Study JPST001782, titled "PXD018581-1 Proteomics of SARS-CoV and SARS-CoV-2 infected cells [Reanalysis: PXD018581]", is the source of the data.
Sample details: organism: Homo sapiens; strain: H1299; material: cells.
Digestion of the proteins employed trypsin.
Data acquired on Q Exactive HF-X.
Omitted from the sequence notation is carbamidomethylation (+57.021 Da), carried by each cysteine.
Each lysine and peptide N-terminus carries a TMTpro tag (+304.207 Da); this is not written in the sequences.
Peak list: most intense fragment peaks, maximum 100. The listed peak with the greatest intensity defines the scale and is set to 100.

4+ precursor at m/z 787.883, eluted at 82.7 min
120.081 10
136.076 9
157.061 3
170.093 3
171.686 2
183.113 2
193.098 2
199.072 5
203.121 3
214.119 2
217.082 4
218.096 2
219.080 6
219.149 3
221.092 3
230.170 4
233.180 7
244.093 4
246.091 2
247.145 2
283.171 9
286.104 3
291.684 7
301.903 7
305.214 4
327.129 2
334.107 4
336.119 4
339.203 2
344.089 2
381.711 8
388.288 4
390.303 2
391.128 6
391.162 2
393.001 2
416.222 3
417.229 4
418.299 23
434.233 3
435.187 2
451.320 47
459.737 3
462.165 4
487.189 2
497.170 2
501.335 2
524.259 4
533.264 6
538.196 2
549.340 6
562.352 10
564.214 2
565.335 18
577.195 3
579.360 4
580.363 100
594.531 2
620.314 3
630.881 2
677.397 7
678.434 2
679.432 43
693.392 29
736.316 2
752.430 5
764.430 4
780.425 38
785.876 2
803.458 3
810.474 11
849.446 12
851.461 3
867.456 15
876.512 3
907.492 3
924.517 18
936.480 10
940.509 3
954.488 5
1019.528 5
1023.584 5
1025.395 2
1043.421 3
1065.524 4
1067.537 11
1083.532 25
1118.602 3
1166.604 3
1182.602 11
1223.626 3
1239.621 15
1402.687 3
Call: IM(+15.99)QSSSEVGYDAM(+15.99)AGDFVNMVEK 0.99
Mods: oxidation on M2 and oxidation on M13
Chemical formula: C122[13C]14H216N28[15N]4O46S3
Neutral mass: 3147.503 Da
Order taken from the database: D11-F17
Interpreted peaks:
- Imm-F, 120.081
- Imm-Y, 136.076
- int GY-CO, 193.098
- int SE-H2O, 199.072
- int VN, 214.119
- int SE, 217.082
- int NM-CO, 218.096
- int AM(+15.99), 219.080
- int FV-CO, 219.149
- int GY, 221.092
- int AGD, 244.093
- int NM, 246.091
- int FV, 247.145
- tag ion, 305.214
- int DAM(+15.99), 334.107
- int GYD, 336.119
- a1, 390.303
- int M(+15.99)AGD, 391.128
- int AGDF, 391.162
- b1, 418.299
- int VGYD, 435.187
- y1, 451.320
- int YDAM(+15.99), 497.170
- b2-CH4SO, 501.335
- y2-H2O, 562.352
- b2, 565.335
- y2, 580.363
- y3, 679.432
- b3, 693.392
- a4, 752.430
- b4, 780.425
- b5-CH4SO, 803.458
- y4, 810.474
- b5-H2O, 849.446
- b5, 867.456
- y5-NH3, 907.492
- y5, 924.517
- b6-H2O, 936.480
- b6, 954.488
- b7-CH4SO, 1019.528
- y6, 1023.584
- b7-H2O, 1065.524
- b7, 1083.532
- b8-CH4SO, 1118.602
- b8, 1182.602
- b9, 1239.621
- b10, 1402.687